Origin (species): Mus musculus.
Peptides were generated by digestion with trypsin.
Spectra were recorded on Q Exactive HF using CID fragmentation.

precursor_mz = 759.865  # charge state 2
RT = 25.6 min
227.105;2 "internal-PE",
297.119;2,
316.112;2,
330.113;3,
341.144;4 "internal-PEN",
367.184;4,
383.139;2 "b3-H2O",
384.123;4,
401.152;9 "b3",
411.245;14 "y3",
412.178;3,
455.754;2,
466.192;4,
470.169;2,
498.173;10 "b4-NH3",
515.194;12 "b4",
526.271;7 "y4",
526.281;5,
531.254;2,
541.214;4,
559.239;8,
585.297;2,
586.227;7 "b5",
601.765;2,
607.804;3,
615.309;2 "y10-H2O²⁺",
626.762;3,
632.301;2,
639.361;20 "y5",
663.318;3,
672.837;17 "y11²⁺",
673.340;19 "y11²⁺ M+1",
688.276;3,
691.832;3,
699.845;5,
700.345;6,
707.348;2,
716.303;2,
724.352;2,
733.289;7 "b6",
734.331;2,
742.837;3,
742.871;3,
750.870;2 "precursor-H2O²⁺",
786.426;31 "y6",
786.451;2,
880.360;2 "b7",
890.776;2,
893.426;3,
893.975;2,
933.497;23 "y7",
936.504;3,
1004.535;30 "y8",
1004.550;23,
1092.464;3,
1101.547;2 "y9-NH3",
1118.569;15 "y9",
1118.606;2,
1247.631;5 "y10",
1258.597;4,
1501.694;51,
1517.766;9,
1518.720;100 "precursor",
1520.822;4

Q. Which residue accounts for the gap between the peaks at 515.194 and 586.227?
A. Observed difference: 71.033. Matching residue: alanine (A). Residue mass: 71.037.

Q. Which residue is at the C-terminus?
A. It is arginine (R).

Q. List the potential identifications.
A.
1) C(+71.04)PENAFFLDHVR	probable